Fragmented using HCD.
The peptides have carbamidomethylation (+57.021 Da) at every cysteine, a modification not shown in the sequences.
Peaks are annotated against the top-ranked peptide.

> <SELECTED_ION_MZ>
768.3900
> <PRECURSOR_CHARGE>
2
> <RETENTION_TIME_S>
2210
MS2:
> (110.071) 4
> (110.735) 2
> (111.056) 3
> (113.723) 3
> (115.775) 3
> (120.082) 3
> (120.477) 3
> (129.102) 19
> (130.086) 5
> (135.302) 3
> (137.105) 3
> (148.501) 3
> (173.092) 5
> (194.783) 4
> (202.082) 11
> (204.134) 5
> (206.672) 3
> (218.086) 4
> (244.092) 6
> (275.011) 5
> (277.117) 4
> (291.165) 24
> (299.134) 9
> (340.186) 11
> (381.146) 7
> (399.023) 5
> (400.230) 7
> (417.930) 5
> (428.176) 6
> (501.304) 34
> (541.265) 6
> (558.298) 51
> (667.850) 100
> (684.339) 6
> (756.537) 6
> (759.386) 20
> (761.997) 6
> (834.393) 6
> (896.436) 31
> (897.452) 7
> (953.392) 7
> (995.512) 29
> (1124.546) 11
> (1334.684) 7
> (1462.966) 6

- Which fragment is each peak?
    204.134 y2 +GK
  291.165 y3 +S
  501.304 y5 +PL
  759.386 y7 +EE
  896.436 y8 +H
  995.512 y9 +V
  1124.546 y10 +E
  1334.684 y12 +PL
  667.850 y12^2+
  202.082 b2 +SN
  299.134 b3 +P
  541.265 b5 +LE
  129.102 y1-H2O
  130.086 y1-NH3
  340.186 int PLE
  110.071 Imm-H

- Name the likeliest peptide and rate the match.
  SNPLEVHEEPLSGK, very strong

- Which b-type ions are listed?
  b2, b3 and b5.

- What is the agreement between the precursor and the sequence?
  Calculation gives m/z 768.3886, hence an error of +1.8 ppm.